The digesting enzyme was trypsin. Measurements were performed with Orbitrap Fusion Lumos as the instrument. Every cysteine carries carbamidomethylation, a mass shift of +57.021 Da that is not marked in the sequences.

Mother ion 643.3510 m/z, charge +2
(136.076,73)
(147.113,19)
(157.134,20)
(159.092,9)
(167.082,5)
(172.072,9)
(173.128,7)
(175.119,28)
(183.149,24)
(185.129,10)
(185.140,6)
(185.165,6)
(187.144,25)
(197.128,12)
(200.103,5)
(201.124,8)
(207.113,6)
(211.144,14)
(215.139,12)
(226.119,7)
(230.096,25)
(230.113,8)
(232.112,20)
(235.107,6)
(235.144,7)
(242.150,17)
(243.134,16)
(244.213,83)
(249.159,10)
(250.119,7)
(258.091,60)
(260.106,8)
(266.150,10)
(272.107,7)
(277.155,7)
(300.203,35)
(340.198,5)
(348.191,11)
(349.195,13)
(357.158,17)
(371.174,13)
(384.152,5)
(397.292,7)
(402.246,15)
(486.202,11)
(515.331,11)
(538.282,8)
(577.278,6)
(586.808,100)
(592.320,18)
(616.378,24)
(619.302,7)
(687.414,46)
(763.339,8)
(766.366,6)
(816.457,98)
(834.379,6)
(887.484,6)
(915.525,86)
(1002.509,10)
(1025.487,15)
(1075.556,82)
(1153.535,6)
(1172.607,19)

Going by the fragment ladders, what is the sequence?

A precursor at m/z 643.3510 with charge 2+ means a neutral mass of 1284.687 Da.

y fragments, read from the C-terminus, starting with one water and one proton (19.018):
y1 175.119: +156.101 = R
y(n) 402.246: +227.127 = a gap, perhaps A + R, or L/I + N, or Q + V
y(n) 515.331: +113.085 = L/I
y(n) 616.378: +101.047 = T
y(n) 687.414: +71.036 = A
y(n) 816.457: +129.043 = E
y(n) 915.525: +99.068 = V
y(n) 1075.556: +160.031 = C(+57.02)
y(n) 1172.607: +97.051 = P
Remainder from the last y ion to MH+: 113.09 = L/I

b ions, from the N-terminus, starting at a proton (1.007):
b2 211.144: +210.137 = a gap, perhaps L/I + P
b3 371.174: +160.030 = C(+57.02)

Together the steps give LPCVEATL(227.127 Da)R, with each open stretch written as its mass. Any L could be I.

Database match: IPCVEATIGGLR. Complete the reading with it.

Gap 227.127 -> GGL (227.127)
Calculated mass 1284.686 Da; observed 1284.687 Da.

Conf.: secure, 99%
Ion assignments:
175.119: y1
183.149: a2
187.144: int. TI-CO
197.128: int. TI-H2O
211.144: b2
215.139: int. TI
230.096: int. PC-CO
232.112: int. CV-CO
258.091: int. PC
260.106: int. CV
357.158: int. PCV
371.174: b3
402.246: y4
486.202: int. PCVE
515.331: y5
538.282: y10(2+)
586.808: y11(2+)
616.378: y6
687.414: y7
816.457: y8
915.525: y9
1075.556: y10
1172.607: y11